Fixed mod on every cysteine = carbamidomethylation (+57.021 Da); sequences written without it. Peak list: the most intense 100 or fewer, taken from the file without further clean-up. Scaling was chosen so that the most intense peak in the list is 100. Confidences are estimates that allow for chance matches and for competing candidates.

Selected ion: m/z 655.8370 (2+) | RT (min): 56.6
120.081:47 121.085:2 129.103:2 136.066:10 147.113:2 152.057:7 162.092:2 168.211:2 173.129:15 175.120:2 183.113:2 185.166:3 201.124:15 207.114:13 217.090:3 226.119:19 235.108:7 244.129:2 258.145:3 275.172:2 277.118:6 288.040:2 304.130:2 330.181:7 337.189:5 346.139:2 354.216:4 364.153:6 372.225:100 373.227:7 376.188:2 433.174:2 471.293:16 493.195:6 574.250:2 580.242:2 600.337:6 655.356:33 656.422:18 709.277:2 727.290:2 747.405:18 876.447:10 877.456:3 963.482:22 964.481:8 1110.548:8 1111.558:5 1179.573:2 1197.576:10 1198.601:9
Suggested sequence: ISFSEFEVPQK
ID confidence: very strong, 99%
Mods: none
Calculated mass: 1309.6554 Da
Error: +3.1 ppm
Bonds covered: 10 of 10
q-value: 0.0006
Source protein: Probable cytosol aminopeptidase (pepA, Q57E51)
Residues: 7-17
Neutral mass: 1309.659 Da
Peptide ends: one end was not made by the enzyme
Order taken from the database: none
Assigned peaks: 120.081 (immonium F), 121.085 (immonium F 13C), 129.103 (y1-H2O), 147.113 (y1), 173.129 (a2), 183.113 (b2-H2O), 201.124 (b2), 207.114 (int SF-CO), 226.119 (int PQ), 235.108 (int SF), 258.145 (y2-NH3), 275.172 (y2), 277.118 (int EF), 330.181 (b3-H2O), 346.139 (int FSE-H2O), 354.216 (y3-H2O), 364.153 (int FSE), 372.225 (y3), 373.227 (y3 13C), 376.188 (int FEV), 471.293 (y4), 493.195 (int SEFE), 600.337 (y5), 747.405 (y6), 876.447 (y7), 877.456 (y7 13C), 963.482 (y8), 964.481 (y8 13C), 1110.548 (y9), 1111.558 (y9 13C), 1179.573 (y10-H2O), 1197.576 (y10)

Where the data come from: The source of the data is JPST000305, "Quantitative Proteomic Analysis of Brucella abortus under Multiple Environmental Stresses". Sample origin: Brucella abortus. Conditions of this sample: strain: 104-M; material: cells. The protease used was trypsin. What were the spectra measured on? Q Exactive.